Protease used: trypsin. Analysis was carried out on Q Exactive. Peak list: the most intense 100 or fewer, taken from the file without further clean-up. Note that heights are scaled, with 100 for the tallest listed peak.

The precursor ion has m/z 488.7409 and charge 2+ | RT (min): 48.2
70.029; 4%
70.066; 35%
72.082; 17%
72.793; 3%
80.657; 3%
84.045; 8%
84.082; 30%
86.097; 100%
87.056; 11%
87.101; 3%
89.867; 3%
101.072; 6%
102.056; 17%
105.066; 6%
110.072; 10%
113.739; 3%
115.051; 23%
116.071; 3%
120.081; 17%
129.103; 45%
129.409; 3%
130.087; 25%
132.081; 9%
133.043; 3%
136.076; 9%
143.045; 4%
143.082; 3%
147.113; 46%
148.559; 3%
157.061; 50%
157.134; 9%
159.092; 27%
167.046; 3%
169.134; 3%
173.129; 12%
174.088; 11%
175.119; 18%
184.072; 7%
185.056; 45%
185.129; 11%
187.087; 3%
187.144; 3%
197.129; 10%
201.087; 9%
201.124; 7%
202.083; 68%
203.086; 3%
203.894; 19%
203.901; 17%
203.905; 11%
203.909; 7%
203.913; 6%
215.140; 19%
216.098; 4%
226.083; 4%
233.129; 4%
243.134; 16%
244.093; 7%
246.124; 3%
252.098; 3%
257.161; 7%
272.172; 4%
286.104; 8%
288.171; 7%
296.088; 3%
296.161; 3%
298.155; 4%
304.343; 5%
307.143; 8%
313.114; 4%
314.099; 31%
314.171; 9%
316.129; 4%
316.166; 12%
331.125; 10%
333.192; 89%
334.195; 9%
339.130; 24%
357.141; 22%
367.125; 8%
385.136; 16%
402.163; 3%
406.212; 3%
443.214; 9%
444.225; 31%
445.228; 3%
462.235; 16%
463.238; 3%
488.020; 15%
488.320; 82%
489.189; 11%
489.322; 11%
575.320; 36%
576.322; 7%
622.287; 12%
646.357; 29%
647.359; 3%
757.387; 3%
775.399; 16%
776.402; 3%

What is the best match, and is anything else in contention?
SNEALEWK
Confidence: confident, 99%
Not ruled out: n/a

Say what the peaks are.
immonium E-H2O (84.045) | immonium K-NH3 (84.082) | immonium L/I (86.097) | immonium N (87.056) | immonium L/I+i (87.101) | immonium E (102.056) | y1-H2O (129.103) | y1-NH3 (130.087) | y1 (147.113) | internal AL-CO (157.134) | immonium W (159.092) | a2 (174.088) | b2-H2O (184.072) | b2-NH3 (185.056) | internal AL (185.129) | internal EA (201.087) | b2 (202.083) | b2+i (203.086) | internal LE-CO (215.140) | internal NE-CO (216.098) | internal NE-H2O (226.083) | internal LE (243.134) | internal NE (244.093) | internal EAL-H2O (296.161) | b3-H2O (313.114) | b3-NH3 (314.099) | internal EAL (314.171) | internal EW (316.129) | y2-NH3 (316.166) | b3 (331.125) | y2 (333.192) | y2+i (334.195) | b4-NH3 (385.136) | b4 (402.163) | internal EALE (443.214) | y3-H2O (444.225) | y3-H2O+i (445.228) | y3 (462.235) | y3+i (463.238) | y4 (575.320) | y4+i (576.322) | y5 (646.357) | y5+i (647.359) | y6-H2O (757.387) | y6 (775.399) | y6+i (776.402)

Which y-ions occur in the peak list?
y1, y2, y3, y4, y5 and y6.

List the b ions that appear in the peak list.
b2, b3 and b4.

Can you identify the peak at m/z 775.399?
The peak at m/z 775.399 comes from y6, that is, the last 6 residues (EALEWK), charge 1+.

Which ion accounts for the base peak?
Peak m/z 86.097 -> immonium L/I: the immonium ion of leucine or isoleucine.